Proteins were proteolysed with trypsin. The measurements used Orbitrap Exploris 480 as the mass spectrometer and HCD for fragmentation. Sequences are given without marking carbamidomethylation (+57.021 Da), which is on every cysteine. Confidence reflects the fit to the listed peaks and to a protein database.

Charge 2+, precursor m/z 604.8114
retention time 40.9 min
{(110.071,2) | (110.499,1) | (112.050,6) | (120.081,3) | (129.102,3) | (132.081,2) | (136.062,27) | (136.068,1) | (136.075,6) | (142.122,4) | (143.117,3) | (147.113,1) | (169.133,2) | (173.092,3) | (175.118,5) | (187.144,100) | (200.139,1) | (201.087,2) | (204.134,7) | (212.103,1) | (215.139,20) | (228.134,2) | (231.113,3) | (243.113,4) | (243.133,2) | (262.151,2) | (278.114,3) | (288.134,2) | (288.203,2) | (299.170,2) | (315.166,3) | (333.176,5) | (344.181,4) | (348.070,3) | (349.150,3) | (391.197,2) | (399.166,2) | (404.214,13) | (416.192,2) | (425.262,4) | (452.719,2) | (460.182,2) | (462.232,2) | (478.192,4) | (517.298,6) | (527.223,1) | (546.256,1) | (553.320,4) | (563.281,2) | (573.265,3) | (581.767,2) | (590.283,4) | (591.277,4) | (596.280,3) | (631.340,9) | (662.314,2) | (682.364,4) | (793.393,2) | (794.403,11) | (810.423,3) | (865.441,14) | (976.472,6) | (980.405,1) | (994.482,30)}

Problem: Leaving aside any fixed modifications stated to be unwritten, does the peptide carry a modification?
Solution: No.

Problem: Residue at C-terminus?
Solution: Lysine, symbol K.

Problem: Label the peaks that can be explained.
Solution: y1 = 147.11; y2 = 204.13; y3 = 333.18; y4 = 404.21; y5 = 517.30; y6 = 631.34; y7 = 794.40; y8 = 865.44; y9 = 994.48; b2 = 215.14; b3 = 344.18; y1-H2O = 129.10; y3-H2O = 315.17; y9-H2O = 976.47; a2 = 187.14; EA-CO internal = 173.09; NI-CO internal = 200.14; EA internal = 201.09; NI internal = 228.13; IE internal = 243.13; YN internal = 278.11; NIA internal = 299.17; AYN internal = 349.15; YNI internal = 391.20; AYNI internal = 462.23; EAYN internal = 478.19; imm(Y) = 136.08

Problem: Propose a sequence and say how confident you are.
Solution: TIEAYNIAEGK
Posterior probability: 99%

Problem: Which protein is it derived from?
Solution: BnaC06g10450D protein (BnaC06g10450D, A0A078GYV5, Brassica napus), residues 165 to 175; the same sequence is also encoded elsewhere (other genes: 4).

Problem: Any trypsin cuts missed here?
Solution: No.

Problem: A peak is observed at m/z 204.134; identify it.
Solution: The peak at m/z 204.134 belongs to y2, i.e. the last 2 residues (GK), charge 1+.

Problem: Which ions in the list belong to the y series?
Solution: y1, y2, y3, y4, y5, y6, y7, y8 and y9.